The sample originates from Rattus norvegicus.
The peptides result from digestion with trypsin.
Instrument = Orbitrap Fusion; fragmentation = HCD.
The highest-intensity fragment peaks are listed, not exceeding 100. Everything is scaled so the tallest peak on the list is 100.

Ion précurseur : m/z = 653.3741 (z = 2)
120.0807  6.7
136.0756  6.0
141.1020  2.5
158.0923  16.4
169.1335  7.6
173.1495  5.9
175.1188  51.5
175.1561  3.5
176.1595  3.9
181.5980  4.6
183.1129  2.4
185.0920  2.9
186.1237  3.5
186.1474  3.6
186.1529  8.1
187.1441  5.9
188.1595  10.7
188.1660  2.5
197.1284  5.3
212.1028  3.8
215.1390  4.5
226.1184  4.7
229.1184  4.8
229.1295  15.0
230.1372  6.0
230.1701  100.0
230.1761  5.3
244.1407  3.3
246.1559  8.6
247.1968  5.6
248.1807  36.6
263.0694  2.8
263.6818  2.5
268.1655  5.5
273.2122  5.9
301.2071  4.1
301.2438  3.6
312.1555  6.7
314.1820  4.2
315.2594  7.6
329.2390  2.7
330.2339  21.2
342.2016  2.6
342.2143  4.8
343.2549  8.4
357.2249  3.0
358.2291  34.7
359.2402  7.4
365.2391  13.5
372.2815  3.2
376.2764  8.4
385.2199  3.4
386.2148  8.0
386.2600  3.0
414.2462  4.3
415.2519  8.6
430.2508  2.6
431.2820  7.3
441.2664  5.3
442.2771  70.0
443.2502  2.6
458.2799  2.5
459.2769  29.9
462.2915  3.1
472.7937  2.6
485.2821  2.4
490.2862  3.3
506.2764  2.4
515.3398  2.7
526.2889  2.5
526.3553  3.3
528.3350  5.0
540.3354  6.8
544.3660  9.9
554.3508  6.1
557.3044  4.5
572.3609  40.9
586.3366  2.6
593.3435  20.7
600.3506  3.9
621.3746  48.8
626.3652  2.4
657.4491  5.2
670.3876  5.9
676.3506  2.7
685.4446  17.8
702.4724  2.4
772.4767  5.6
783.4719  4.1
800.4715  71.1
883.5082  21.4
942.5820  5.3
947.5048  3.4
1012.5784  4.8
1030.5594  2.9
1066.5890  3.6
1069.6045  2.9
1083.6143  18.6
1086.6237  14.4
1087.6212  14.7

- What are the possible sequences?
  (+229.16)-QTLLDM(+15.99)IAR [0.99]

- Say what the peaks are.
  158.0923 -> y1-NH3; 175.1188 -> y1; 229.1295 -> y2-NH3; 230.1701 -> tag ion; 246.1559 -> y2; 330.2339 -> a1; 342.2016 -> int LLD; 342.2143 -> y3-NH3; 358.2291 -> b1; 359.2402 -> y3; 431.2820 -> a2; 441.2664 -> b2-H2O; 442.2771 -> y4-CH4SO; 443.2502 -> int TLLD; 459.2769 -> b2; 506.2764 -> y4; 544.3660 -> a3; 554.3508 -> b3-H2O; 557.3044 -> y5-CH4SO; 572.3609 -> b3; 621.3746 -> p-CH4SO²⁺; 657.4491 -> a4; 670.3876 -> y6-CH4SO; 685.4446 -> b4; 772.4767 -> a5; 783.4719 -> y7-CH4SO; 800.4715 -> b5; 883.5082 -> b6-CH4SO; 947.5048 -> b6

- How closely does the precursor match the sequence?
  m/z (calc) = 653.3735; error = +0.9 ppm.

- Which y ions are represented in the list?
  y1, y2, y3 and y4.

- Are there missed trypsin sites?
  The peptide contains none.

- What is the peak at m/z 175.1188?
  m/z: 175.1188 | Ion: y1 | Description: the last residue (R), charge 1+